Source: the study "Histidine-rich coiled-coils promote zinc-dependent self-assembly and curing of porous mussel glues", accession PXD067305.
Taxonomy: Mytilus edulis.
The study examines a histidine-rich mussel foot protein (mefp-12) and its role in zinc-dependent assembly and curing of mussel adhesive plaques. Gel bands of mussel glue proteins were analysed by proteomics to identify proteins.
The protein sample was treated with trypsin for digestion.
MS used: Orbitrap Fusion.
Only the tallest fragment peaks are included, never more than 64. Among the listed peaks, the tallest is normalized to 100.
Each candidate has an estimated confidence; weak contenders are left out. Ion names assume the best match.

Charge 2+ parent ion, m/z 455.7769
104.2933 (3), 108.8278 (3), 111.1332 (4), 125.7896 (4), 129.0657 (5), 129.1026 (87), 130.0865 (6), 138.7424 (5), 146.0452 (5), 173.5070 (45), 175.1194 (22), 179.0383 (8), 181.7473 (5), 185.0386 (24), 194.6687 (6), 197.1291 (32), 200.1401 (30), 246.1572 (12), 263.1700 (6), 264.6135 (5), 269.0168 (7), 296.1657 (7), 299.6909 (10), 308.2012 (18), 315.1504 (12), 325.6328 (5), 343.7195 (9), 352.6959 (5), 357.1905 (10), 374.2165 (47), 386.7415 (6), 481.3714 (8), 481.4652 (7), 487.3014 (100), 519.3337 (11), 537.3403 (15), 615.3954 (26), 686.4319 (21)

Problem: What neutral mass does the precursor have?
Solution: It is 909.539 Da, since (m/z − 1.00728) × 2 gives that value.

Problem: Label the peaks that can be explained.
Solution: y1+ +R 175.12, y2+ +A 246.16, y3+ +Q 374.22, y4+ +L 487.30, y5+ +K 615.40, y5++ 308.20, y6+ +A 686.43, y6++ 343.72, b5+ 537.34, y3-NH3+ 357.19, y5-NH3++ 299.69, b5-H2O+ 519.33, a2+ 197.13, internal-AK 200.14

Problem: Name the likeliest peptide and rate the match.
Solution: [Gln->pyro-Glu]-QIAKLQAR
Match probability: 0.99

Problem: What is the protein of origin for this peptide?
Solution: Paramyosin (MEDL_24660, A0A8S3RM96), residues 738 to 745.

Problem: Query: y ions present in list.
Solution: y1, y2, y3, y4, y5 and y6.